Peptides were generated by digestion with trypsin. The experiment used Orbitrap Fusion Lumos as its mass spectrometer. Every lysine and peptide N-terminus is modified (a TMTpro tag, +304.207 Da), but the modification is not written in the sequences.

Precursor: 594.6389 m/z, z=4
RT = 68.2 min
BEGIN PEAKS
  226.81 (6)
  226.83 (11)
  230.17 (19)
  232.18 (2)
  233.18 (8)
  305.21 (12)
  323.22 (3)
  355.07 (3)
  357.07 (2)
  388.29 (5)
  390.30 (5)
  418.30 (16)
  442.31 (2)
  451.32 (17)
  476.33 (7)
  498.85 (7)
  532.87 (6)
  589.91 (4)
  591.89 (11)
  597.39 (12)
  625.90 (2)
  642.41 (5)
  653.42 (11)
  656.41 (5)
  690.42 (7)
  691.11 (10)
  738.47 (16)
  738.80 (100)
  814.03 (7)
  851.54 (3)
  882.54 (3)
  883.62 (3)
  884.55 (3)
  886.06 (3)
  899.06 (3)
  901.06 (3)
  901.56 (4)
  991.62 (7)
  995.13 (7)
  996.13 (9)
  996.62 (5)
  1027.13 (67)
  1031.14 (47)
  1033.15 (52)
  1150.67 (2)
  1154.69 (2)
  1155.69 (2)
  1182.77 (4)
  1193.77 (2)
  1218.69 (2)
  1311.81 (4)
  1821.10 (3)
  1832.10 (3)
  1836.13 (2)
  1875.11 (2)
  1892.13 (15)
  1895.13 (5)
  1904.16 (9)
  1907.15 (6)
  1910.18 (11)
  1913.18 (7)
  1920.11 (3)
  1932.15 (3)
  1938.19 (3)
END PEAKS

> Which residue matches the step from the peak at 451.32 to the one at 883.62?
A gap of 432.30 fits lysine (K) with a TMTpro tag, residue mass 432.30.

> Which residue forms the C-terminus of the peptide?
K = lysine.

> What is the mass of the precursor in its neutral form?
(m/z − 1.00728) × 4 = 2374.526 Da.

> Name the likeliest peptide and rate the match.
ITKLEGELKK - 0.99

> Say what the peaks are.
{"y1": 451.32, "b1": 418.30, "intact tag": 305.21, "b5^2": 597.39, "y5^2": 591.89, "y9^3": 653.42, "b3^2": 476.33, "y3^2": 498.85, "b7^2": 690.42, "b4^2": 532.87, "a1": 390.30, "b9^3": 642.41, "y6^2": 656.41, "y5": 1182.77, "y6": 1311.81, "y2": 883.62, "b6^2": 625.90, "y2^2": 442.31, "b5": 1193.77}

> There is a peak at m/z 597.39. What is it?
The signal at m/z 597.39 is annotated b5^2: the first 5 residues (ITKLE), charge 2+.

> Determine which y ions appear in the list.
y1, y2, y3, y5, y6 and y9.

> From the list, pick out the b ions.
b1, b3, b4, b5, b6, b7 and b9.

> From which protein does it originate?
Uncharacterized protein (Bd2737, Q6MJN5), residues 24 to 33.